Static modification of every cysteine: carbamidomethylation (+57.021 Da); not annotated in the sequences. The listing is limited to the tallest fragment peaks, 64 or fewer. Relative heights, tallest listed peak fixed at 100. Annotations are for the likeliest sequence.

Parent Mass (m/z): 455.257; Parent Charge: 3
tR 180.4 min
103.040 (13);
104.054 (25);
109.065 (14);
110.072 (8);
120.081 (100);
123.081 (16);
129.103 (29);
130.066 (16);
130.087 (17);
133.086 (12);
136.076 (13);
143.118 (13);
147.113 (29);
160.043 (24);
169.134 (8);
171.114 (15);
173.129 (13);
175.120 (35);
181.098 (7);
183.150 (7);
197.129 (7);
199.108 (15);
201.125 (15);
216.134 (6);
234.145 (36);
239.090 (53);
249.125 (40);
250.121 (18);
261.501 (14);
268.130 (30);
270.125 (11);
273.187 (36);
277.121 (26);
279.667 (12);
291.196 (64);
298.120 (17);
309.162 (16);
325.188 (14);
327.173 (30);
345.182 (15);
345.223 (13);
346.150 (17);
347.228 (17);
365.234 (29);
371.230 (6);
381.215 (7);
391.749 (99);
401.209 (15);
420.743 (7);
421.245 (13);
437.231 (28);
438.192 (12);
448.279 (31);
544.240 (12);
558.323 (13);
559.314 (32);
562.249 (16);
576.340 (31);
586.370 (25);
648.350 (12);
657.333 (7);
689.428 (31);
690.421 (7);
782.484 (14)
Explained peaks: 147.113 -> y1 +K | 234.145 -> y2 +S | 347.228 -> y3 +L | 448.279 -> y4 +T | 576.340 -> y5 +Q | 689.428 -> y6 +L | 277.121 -> b2 +FE | 562.249 -> b5 +PTS | 129.103 -> y1-H2O | 130.087 -> y1-NH3 | 216.134 -> y2-H2O | 558.323 -> y5-H2O | 559.314 -> y5-NH3 | 279.667 -> y5-H2O++ | 544.240 -> b5-H2O | 657.333 -> b6-H2O | 249.125 -> a2 | 120.081 -> immonium F
Call: FEPTSILQTLSK
Estimated confidence: very high
Formula: C62H102N14O20; Monoisotopic mass: 1362.7395 Da; Explained intensity: 35%; Protein: Acyl-coenzyme A synthetase ACSM3, mitochondrial (ACSM3, Q53FZ2); Precursor neutral mass: 1362.749 Da; Order taken from the database: F1-E2, P3-S5

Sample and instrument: This one is from Homo sapiens. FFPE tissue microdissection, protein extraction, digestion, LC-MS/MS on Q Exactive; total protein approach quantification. Recorded for this sample: material: colorectal tissue, microdissected cells (FFPE); clinical group: cancer. The protease used was trypsin. Spectra were acquired by HCD fragmentation.